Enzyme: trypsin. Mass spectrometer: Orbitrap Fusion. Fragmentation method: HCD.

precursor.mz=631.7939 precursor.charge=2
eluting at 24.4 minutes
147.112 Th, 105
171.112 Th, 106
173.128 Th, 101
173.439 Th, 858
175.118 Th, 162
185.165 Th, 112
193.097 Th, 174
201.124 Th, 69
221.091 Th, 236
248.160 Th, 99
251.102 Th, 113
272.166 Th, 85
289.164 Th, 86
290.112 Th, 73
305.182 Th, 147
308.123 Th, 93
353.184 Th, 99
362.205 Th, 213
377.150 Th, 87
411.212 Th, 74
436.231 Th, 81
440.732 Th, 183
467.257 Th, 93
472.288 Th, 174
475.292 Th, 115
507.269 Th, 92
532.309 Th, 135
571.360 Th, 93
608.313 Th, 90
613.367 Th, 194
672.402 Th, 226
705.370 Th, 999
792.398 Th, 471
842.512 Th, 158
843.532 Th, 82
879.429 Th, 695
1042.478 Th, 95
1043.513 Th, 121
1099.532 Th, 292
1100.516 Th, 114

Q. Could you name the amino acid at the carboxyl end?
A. R, that is, arginine.

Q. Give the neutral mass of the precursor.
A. Computed: 1261.573 Da. Method: (m/z − 1.00728) × 2.

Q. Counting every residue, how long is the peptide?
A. 11 amino acid residues.

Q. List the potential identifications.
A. YGYSSPTAFNR
Estimated probability: 0.99

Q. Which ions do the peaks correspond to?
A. 175.118 is y1, 289.164 is y2, 436.231 is y3, 507.269 is y4, 608.313 is y5, 705.370 is y6, 353.184 is y6(2+), 792.398 is y7, 879.429 is y8, 1042.478 is y9, 1099.532 is y10, 221.091 is b2, 193.097 is a2, 251.102 is internal YS, 290.112 is internal GYS-H2O, 308.123 is internal GYS

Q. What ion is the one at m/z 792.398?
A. That peak, m/z 792.398, is y7: the last 7 residues (SPTAFNR), charge 1+.